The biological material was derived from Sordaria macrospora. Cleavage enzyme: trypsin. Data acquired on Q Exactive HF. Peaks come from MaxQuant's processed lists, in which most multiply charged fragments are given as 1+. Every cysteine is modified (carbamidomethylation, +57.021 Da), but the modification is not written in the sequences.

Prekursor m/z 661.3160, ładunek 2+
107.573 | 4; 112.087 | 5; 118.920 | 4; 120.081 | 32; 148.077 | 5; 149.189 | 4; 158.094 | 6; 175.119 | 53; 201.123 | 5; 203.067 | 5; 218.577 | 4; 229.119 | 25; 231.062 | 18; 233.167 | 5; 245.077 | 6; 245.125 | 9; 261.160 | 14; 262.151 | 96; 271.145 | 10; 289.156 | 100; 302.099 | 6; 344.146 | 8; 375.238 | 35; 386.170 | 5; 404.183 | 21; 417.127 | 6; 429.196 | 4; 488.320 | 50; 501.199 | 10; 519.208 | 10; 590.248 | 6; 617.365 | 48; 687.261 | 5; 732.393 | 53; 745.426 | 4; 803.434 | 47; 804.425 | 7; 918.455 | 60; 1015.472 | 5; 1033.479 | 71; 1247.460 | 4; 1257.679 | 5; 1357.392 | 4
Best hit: (fo)-FLDDADELLSR
Confidence: more likely than not, 75%
Runners-up: none found
Assignments: Imm-R-NH3 = 112.087, Imm-F = 120.081, a1 = 148.077, y1-NH3 = 158.094, y1 = 175.119, int LS = 201.123, int DD-CO = 203.067, int LD = 229.119, int DD = 231.062, int DE = 245.077, y2-NH3 = 245.125, a2 = 261.160, y2 = 262.151, b2-H2O = 271.145, b2 = 289.156, int DDA = 302.099, int LDD = 344.146, y3 = 375.238, b3-H2O = 386.170, b3 = 404.183, int DDAD = 417.127, int ADEL = 429.196, y4 = 488.320, b4-H2O = 501.199, b4 = 519.208, b5 = 590.248, y5 = 617.365, b6-H2O = 687.261, y6 = 732.393, y7 = 803.434, y8 = 918.455, y9-H2O = 1015.472, y9 = 1033.479